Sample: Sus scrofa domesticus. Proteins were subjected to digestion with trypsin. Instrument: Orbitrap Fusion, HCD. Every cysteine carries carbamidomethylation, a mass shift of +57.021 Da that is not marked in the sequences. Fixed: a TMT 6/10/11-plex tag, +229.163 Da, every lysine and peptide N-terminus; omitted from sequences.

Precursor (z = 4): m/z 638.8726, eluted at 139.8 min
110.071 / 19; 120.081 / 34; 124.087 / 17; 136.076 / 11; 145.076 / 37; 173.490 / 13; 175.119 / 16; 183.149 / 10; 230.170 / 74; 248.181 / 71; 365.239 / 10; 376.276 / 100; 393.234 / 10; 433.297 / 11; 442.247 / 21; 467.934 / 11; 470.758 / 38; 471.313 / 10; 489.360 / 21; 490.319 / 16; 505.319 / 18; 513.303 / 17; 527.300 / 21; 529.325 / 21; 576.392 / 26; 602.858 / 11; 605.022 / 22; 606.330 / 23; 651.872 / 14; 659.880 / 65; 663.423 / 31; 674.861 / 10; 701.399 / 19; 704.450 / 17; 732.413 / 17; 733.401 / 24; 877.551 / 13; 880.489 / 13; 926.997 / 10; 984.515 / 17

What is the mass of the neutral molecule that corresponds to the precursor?
Neutral mass = 4 × (m/z − 1.00728) = 2551.461 Da.

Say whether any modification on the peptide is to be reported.
Yes, specifically oxidation on M9.

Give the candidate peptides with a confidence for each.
{"LQGGKDFNM(ox)PLTISSLK": "99%"}

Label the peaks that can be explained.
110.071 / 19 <unknown>; 120.081 / 34 <immonium F>; 124.087 / 17 <unknown>; 136.076 / 11 <unknown>; 145.076 / 37 <unknown>; 173.490 / 13 <unknown>; 175.119 / 16 <unknown>; 183.149 / 10 <unknown>; 230.170 / 74 <intact tag>; 248.181 / 71 <unknown>; 365.239 / 10 <unknown>; 376.276 / 100 <y1>; 393.234 / 10 <unknown>; 433.297 / 11 <unknown>; 442.247 / 21 <unknown>; 467.934 / 11 <unknown>; 470.758 / 38 <unknown>; 471.313 / 10 <b2>; 489.360 / 21 <y2>; 490.319 / 16 <unknown>; 505.319 / 18 <unknown>; 513.303 / 17 <unknown>; 527.300 / 21 <unknown>; 529.325 / 21 <b6 2+>; 576.392 / 26 <y3>; 602.858 / 11 <b7 2+>; 605.022 / 22 <unknown>; 606.330 / 23 <unknown>; 651.872 / 14 <unknown>; 659.880 / 65 <b8 2+>; 663.423 / 31 <y4>; 674.861 / 10 <unknown>; 701.399 / 19 <unknown>; 704.450 / 17 <unknown>; 732.413 / 17 <unknown>; 733.401 / 24 <b9 2+>; 877.551 / 13 <y6>; 880.489 / 13 <unknown>; 926.997 / 10 <unknown>; 984.515 / 17 <unknown>